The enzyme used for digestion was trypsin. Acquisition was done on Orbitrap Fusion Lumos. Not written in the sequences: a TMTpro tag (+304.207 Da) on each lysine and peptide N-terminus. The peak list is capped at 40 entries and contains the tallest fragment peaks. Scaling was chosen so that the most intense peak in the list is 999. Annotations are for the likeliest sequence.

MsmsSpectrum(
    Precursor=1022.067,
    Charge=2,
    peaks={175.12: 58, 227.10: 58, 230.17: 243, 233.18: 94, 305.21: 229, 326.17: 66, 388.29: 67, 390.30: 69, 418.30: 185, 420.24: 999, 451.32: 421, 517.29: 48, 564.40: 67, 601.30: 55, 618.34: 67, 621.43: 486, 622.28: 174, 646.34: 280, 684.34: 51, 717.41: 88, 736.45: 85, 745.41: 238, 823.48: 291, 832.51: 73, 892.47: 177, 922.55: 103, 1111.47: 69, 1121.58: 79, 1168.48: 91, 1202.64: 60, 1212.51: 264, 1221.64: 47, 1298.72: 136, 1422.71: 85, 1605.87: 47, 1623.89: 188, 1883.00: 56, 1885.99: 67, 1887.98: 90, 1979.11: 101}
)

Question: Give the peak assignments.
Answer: 451.32 y1 +K | 564.40 y2 +L | 621.43 y3 +G | 736.45 y4 +D | 823.48 y5 +S | 922.55 y6 +V | 1298.72 y9 +FQT | 1623.89 y12 +PEV | 420.24 b1 +D | 517.29 b2 +P | 646.34 b3 +E | 745.41 b4 +V | 892.47 b5 +F | 1121.58 b7 +QT | 1422.71 b10 +VSD | 1605.87 y12-H2O | 1202.64 b8-H2O | 618.34 a3 | 717.41 a4 | 227.10 internal-PE | 326.17 internal-PEV | 601.30 internal-PEVFQ | 305.21 tag ion

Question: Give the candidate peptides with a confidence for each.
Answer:
* DPEVFQTVSDGLK (99%)

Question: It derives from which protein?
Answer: EH domain-containing protein 3 (Ehd3, Q9QXY6), residues 14 to 26.